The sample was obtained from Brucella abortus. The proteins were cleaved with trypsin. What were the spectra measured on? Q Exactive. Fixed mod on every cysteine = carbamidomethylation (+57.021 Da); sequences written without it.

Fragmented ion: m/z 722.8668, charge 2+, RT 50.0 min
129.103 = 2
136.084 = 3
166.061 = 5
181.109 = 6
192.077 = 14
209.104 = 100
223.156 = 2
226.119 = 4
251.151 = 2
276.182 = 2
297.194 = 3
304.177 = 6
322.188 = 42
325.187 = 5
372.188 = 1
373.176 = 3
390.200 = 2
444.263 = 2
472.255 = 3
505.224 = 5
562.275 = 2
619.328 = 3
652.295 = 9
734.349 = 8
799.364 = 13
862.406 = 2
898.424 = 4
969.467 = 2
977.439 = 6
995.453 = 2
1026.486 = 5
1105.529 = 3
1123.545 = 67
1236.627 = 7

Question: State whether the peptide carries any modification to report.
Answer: No, none to report.

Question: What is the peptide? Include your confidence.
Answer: AHIPGAVFFDQDK
ID confidence: 0.99

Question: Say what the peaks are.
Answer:
- 390.200: y3
- 505.224: y4
- 652.295: y5
- 799.364: y6
- 898.424: y7
- 969.467: y8
- 1026.486: y9
- 1123.545: y10
- 562.275: y10(2+)
- 1236.627: y11
- 209.104: b2
- 322.188: b3
- 129.103: y1-H2O
- 372.188: y3-H2O
- 373.176: y3-NH3
- 1105.529: y10-H2O
- 304.177: b3-H2O
- 181.109: a2
- 223.156: internal-HI-CO
- 226.119: internal-PGA
- 251.151: internal-HI
- 325.187: internal-PGAV
- 472.255: internal-PGAVF
- 619.328: internal-PGAVFF

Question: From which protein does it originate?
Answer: 3-mercaptopyruvate sulfurtransferase (BruAb1_1060, Q57D76), residues 46 to 58.

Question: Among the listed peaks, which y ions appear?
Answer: y3, y4, y5, y6, y7, y8, y9, y10 and y11.